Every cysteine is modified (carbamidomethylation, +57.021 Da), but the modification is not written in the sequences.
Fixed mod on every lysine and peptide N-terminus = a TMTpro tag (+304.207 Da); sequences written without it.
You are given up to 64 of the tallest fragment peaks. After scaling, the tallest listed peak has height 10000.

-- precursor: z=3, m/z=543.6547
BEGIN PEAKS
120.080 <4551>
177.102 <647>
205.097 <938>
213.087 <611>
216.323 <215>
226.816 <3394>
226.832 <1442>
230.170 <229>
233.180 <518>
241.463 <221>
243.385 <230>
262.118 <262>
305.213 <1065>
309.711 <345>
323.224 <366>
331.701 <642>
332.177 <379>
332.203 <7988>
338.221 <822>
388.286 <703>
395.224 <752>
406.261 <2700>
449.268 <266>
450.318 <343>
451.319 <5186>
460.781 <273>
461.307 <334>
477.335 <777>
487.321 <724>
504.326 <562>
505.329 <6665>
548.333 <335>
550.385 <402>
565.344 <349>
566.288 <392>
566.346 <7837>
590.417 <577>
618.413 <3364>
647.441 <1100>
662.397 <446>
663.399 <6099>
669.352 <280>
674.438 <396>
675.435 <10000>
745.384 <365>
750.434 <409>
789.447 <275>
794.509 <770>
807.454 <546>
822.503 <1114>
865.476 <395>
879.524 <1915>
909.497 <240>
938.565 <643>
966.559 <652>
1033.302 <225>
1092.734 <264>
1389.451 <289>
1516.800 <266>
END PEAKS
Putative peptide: TVIGFGSPN(deam)K, probability 99%
Calculated monoisotopic mass: 1627.9431 Da
Error: -0.5 ppm
Explained intensity: 81%
Bonds covered: 9 of 9
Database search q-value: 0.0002
Fragment assignments:
- 451.32: y1
- 566.35: y2
- 663.40: y3
- 332.20: y3++
- 750.43: y4
- 807.45: y5
- 406.26: b1
- 505.33: b2
- 618.41: b3
- 675.44: b4
- 822.50: b5
- 879.52: b6
- 966.56: b7
- 548.33: y2-H2O
- 789.45: y5-H2O
- 395.22: y5-H2O++
- 487.32: b2-H2O
- 477.34: a2
- 590.42: a3
- 647.44: a4
- 794.51: a5
- 938.57: a7
- 177.10: internal-GF-CO
- 205.10: internal-GF
- 213.09: internal-PN(deam)
- 262.12: internal-GFG
- 120.08: imm. F
- 305.21: whole tag

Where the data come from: The digest was prepared with trypsin. The spectra were recorded on Orbitrap Fusion Lumos.